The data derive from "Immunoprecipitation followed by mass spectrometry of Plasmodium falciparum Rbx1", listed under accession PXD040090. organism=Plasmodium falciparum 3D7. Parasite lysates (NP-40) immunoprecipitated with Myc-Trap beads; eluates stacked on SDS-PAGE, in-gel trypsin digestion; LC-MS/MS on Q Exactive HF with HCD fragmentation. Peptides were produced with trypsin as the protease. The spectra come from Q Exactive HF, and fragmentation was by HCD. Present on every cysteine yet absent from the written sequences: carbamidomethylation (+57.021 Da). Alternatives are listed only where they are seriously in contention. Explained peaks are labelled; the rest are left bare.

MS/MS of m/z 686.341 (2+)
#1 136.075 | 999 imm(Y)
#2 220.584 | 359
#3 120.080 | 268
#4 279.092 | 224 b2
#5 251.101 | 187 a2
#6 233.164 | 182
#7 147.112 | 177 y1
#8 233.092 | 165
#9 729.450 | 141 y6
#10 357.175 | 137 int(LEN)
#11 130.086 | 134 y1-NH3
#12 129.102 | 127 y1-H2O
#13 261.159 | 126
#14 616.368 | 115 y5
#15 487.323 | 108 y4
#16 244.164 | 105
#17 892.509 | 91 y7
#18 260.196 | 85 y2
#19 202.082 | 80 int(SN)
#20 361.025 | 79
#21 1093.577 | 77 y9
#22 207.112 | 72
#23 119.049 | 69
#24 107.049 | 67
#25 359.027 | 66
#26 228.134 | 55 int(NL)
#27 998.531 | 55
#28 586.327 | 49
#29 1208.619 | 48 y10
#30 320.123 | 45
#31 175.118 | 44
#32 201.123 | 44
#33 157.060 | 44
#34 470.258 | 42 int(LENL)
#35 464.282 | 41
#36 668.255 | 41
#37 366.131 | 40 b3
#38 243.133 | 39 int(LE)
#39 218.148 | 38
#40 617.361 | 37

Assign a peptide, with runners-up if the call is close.
YDSNYLENLLK, high

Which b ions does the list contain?
b2 and b3.

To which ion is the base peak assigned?
The identity of the m/z 136.075 peak is imm(Y): the immonium ion of tyrosine.